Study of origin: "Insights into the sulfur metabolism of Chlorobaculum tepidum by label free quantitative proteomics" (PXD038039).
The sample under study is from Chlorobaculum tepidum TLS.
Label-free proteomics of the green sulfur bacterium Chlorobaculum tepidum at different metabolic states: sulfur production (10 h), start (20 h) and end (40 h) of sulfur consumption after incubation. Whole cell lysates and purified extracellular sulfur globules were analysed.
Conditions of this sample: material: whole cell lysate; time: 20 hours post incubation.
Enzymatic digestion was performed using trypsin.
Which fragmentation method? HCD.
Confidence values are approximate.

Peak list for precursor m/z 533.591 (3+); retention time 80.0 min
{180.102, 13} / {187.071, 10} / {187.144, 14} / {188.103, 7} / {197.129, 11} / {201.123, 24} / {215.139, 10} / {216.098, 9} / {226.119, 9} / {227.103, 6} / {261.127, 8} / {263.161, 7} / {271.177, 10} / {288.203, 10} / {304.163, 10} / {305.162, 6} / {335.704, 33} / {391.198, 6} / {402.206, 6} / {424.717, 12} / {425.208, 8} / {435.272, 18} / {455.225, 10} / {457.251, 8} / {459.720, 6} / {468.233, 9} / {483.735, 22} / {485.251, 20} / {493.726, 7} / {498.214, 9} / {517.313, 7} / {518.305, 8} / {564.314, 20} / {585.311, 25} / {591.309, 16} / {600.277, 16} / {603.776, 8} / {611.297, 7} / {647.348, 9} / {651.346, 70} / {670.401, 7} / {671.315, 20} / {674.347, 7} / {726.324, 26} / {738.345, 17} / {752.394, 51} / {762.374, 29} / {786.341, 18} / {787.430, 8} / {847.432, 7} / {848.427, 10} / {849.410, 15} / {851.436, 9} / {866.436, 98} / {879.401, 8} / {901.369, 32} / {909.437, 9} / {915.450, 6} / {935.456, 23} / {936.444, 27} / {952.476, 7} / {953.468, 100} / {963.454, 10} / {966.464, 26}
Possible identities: {"RKGDAGIDDADYFR": 0.90}
PTMs: none
Share of listed intensity explained: 13%
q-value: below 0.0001
Source protein: NADH dehydrogenase I, 23 kDa subunit (ndhI, Q8KEB8)
Protein positions: 32-45
Precursor neutral mass: 1597.751 Da
Residues the ladder does not order: R1-D4, A5-G6, Y12-R14
Marked peaks:
y2-NH3+	305.162
b4+	457.251
y3+	485.251
b6+	585.311
y4+	600.277
y5+	671.315
y6+	786.341
y7+	901.369